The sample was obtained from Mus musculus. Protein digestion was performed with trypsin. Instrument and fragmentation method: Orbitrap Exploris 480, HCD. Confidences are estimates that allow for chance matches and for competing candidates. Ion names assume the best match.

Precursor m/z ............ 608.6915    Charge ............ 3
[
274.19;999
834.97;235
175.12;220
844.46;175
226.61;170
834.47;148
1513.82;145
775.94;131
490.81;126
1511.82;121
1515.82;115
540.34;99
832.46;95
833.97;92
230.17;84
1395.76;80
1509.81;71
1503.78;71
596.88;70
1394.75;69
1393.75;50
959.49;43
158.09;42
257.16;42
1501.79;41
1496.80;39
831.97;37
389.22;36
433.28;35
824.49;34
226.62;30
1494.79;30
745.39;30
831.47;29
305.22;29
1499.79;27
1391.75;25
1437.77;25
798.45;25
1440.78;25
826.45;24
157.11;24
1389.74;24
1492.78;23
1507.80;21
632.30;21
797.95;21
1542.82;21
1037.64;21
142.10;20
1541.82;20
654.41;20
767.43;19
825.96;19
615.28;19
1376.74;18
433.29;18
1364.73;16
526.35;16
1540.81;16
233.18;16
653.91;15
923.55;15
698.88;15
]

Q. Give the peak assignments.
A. 175.12: y1, 274.19: y2, 389.22: y3, 632.30: y5, 745.39: y6, 844.46: y7, 959.49: y8, 433.28: b1, 433.29: b2++, 490.81: b3++, 540.34: b4++, 596.88: b5++, 653.91: b6++, 775.94: b8++, 157.11: y1-H2O, 158.09: y1-NH3, 257.16: y2-NH3, 615.28: y5-NH3, 826.45: y7-H2O, 767.43: b8-NH3++, 305.22: cleaved tag, 654.41: b6++ M+1

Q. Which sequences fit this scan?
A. {"(tmtpro)-QK(tmtpro)DVLNEDVR": "firm"}

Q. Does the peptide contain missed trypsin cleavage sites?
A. 1 (after K2).